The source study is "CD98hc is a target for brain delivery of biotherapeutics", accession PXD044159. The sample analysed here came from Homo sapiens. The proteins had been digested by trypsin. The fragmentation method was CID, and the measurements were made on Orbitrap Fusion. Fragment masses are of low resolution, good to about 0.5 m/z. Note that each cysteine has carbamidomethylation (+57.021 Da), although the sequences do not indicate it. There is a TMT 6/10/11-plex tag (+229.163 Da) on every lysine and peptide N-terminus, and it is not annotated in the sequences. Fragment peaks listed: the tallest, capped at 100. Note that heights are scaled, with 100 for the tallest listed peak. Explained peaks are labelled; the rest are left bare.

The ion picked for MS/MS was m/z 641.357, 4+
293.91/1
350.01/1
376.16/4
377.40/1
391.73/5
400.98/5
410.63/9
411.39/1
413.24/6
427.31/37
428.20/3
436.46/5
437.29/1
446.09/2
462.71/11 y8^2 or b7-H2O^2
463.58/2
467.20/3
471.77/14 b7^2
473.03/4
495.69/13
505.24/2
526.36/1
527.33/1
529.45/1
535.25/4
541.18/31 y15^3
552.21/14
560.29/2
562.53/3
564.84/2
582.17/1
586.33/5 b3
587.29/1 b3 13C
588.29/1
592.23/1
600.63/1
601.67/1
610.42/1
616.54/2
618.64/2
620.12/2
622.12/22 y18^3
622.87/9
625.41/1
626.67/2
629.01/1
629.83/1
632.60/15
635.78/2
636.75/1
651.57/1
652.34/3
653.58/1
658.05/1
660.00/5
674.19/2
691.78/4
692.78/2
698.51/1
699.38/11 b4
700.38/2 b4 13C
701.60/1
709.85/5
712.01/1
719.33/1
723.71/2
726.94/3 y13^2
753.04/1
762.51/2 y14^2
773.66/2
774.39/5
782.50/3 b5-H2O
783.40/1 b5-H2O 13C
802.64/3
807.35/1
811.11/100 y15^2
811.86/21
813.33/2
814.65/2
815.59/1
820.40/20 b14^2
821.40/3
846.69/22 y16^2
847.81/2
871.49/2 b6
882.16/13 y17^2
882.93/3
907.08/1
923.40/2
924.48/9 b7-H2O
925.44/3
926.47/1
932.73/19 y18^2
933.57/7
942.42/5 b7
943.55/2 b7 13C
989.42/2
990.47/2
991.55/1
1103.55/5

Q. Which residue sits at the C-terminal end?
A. Arginine [R].

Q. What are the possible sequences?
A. QDLLTAAPASEIAEGLNLHTIR
P(correct): 0.99
Other possibilities: nothing close

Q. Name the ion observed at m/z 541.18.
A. At m/z 541.18: y15^3, corresponding to the last 15 residues (PASEIAEGLNLHTIR), charge 3+.

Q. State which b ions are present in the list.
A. b3, b4, b6, b7 and b14.

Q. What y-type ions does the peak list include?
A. y13, y14, y15, y16, y17 and y18.

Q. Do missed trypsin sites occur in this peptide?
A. Zero.